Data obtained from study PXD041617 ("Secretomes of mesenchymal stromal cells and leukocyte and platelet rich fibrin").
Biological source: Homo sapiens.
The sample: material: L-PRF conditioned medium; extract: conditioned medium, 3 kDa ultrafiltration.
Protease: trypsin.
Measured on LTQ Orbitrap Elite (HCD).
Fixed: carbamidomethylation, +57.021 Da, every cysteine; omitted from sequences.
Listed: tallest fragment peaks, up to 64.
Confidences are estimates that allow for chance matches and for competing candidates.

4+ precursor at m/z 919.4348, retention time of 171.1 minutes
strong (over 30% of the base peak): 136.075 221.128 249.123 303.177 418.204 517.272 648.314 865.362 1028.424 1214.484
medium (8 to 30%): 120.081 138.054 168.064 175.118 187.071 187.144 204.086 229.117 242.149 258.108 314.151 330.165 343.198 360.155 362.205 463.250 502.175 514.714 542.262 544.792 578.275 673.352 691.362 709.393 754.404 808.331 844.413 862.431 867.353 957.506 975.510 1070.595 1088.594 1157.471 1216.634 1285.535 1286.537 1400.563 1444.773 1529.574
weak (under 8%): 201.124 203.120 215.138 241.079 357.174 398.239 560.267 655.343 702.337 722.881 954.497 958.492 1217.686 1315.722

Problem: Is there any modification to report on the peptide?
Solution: Nope.

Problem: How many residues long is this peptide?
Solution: The peptide is 34 residues long.

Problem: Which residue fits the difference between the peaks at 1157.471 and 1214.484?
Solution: The spacing of 57.013 matches glycine (G), whose residue mass is 57.021.

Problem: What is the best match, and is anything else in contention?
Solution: TFLTDLGGGLLQVEMVTLQEEDAGEYGCMVDGAR
Match confidence: confident

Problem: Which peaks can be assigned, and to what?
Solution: 120.081 -> F immonium | 136.075 -> Y immonium | 175.118 -> y1 | 187.071 -> int DA | 187.144 -> int LT-CO | 201.124 -> int VT | 215.138 -> int LT | 221.128 -> a2 | 229.117 -> int DL | 242.149 -> int LQ | 249.123 -> b2 | 258.108 -> int QE | 303.177 -> y3 | 330.165 -> int LTD | 343.198 -> int TLQ | 357.174 -> int QVE | 360.155 -> int VEM | 362.205 -> b3 | 418.204 -> y4 | 463.250 -> b4 | 502.175 -> int QEED | 514.714 -> y9(2+) | 517.272 -> y5 | 560.267 -> b5-H2O | 578.275 -> b5 | 648.314 -> y6 | 673.352 -> b6-H2O | 691.362 -> b6 | 808.331 -> y7 | 844.413 -> b9-H2O | 862.431 -> b9 | 865.362 -> y8 | 957.506 -> b10-H2O | 975.510 -> b10 | 1028.424 -> y9 | 1070.595 -> b11-H2O | 1088.594 -> b11 | 1157.471 -> y10 | 1214.484 -> y11 | 1216.634 -> b12 | 1285.535 -> y12 | 1286.537 -> y12 13C | 1315.722 -> b13 | 1400.563 -> y13 | 1444.773 -> b14 | 1529.574 -> y14

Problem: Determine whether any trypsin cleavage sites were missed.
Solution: There are none.

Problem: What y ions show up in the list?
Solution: y1, y3, y4, y5, y6, y7, y8, y9, y10, y11, y12, y13 and y14.

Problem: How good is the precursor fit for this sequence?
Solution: Compared with the calculated m/z (919.4310), the error amounts to +4.1 ppm.